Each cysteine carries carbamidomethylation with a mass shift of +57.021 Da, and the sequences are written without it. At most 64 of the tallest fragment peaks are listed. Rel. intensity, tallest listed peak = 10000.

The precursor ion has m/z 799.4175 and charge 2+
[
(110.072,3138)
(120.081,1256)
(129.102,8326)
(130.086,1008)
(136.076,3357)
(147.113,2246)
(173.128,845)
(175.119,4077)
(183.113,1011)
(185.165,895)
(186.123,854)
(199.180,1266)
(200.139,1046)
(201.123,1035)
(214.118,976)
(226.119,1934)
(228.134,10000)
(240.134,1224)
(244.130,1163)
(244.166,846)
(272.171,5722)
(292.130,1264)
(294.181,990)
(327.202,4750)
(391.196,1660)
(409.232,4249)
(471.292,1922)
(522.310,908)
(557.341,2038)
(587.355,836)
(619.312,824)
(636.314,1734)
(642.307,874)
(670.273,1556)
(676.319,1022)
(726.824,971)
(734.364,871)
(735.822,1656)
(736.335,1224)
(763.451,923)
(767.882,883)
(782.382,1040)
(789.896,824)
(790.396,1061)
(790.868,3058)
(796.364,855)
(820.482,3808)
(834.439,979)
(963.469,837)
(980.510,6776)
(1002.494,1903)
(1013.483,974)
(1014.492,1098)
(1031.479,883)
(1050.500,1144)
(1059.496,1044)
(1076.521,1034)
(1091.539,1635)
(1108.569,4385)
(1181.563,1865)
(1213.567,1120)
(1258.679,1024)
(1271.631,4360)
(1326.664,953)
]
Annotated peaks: 175.119 (y1 +R); 272.171 (y2 +P); 409.232 (y3 +H); 522.310 (y4 +I); 763.451 (y7 +GAL); 820.482 (y8 +G); 980.510 (y9 +C); 1108.569 (y10 +Q); 1271.631 (y11 +Y); 636.314 (y11 2+); 228.134 (b2 +LN); 327.202 (b3 +V); 1076.521 (b10); 1326.664 (b12 +IH); 1091.539 (y10-NH3); 734.364 (y13-NH3 2+); 1059.496 (b10-NH3); 200.139 (a2); 186.123 (NV-CO internal); 214.118 (NV internal); 292.130 (YQ internal); 391.196 (VYQ internal); 110.072 (imm H); 136.076 (imm Y)
Sequences that fit:
1. LNVYQCGGALIHPR (99%)
Modified residues: only the fixed ones | Chemical formula: C70H112N22O19S | Theoretical neutral mass: 1596.8195 Da | Precursor error: +0.6 ppm | Intensity explained: 55% | Backbone bonds with an ion: 10 of 13 | Protein match: Phenoloxidase-activating factor 2 (100114842, A0A7M6ULQ6) | Organism: Nasonia vitripennis

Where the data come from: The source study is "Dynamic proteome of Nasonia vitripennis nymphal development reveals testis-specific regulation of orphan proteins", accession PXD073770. The sample under study is from Nasonia vitripennis. Protease used: trypsin. Acquisition was done on Q Exactive HF.